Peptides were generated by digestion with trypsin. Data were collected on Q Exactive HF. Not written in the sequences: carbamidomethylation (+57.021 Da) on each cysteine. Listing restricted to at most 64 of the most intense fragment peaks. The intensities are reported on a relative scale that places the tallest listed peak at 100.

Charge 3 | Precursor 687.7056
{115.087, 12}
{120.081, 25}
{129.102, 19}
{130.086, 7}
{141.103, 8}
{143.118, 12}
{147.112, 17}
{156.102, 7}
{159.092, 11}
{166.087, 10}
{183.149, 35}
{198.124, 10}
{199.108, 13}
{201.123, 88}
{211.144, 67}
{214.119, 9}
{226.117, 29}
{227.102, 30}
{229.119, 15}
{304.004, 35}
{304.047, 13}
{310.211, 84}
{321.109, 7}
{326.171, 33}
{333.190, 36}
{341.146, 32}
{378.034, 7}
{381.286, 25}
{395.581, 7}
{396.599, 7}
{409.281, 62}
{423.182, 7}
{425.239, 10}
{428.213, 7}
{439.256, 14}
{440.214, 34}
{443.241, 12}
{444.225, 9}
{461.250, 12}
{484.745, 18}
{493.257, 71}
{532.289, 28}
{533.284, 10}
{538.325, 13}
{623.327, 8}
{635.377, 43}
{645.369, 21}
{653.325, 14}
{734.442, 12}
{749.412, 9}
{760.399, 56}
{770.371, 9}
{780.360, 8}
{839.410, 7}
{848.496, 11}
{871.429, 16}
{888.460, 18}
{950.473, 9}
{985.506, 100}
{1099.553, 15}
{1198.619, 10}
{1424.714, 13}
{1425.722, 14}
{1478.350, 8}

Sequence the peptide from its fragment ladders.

For the precursor at m/z 687.7056 in charge state 3+, the neutral mass is 2060.095 Da.

The y ions, taken from the C-terminus, build up from water plus a proton (19.018):
y1 147.112: +128.094 = K
y2 333.190: +186.078 = W
y3 461.250: +128.060 = Q
y4 532.289: +71.039 = A
y5 645.369: +113.080 = L/I
y6 760.399: +115.030 = D
y7 888.460: +128.061 = Q
y8 985.506: +97.046 = P
y9 1099.553: +114.047 = N
y10 1198.619: +99.066 = V
y12 1424.714: +226.095 = maybe E + P; order not shown
From the last y ion up to MH+: 636.39 = a gap (residues unknown)

We read the b series from the N-terminus, starting from a proton (1.007):
b2 229.119: +228.112 = maybe D + L/I, or E + V, or M + P; order not shown
b3 326.171: +97.052 = P
b4 439.256: +113.085 = L/I
b5 538.325: +99.069 = V
b7 734.442: +196.117 = maybe P + V; order not shown

Across the two ladders, b 538.325 to the complement of y 1424.714: 99.07 = V
Across the two ladders, b 734.442 to the complement of y 1424.714: 97.05 = P
Across the two ladders, b 734.442 to the complement of y 1198.619: 129.05 = E

These steps get as far as [gap 228.112]PLVVPEVNPQDLAQWK, leaving the gaps open. L stands for leucine or isoleucine, which have the same mass.

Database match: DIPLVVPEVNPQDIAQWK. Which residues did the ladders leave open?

DI accounts for the 228.112 gap (calc. 228.111).
The whole peptide comes to 2060.094 Da, against 2060.095 measured.

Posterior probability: 99%
Ion assignments: 129.102 is y1-H2O, 130.086 is y1-NH3, 147.112 is y1, 159.092 is imm. W, 183.149 is IP-CO internal, 198.124 is PQ-CO internal, 199.108 is PE-CO internal, 201.123 is a2, 211.144 is IP internal, 214.119 is VN internal, 226.117 is PQ internal, 227.102 is PE internal, 229.119 is b2, 310.211 is PLV internal, 326.171 is b3, 333.190 is y2, 341.146 is PQD internal, 409.281 is PLVV internal, 425.239 is VVPE internal, 428.213 is QDIA internal, 439.256 is b4, 440.214 is PEVN internal, 443.241 is y3-H2O, 444.225 is y3-NH3, 461.250 is y3, 484.745 is y8-NH3 2+, 493.257 is y8 2+, 532.289 is y4, 538.325 is b5, 635.377 is PLVVPE internal, 645.369 is y5, 653.325 is PQDIAQ internal, 734.442 is b7, 760.399 is y6, 871.429 is y7-NH3, 888.460 is y7, 985.506 is y8, 1099.553 is y9, 1198.619 is y10, 1424.714 is y12, 1425.722 is y12 isotope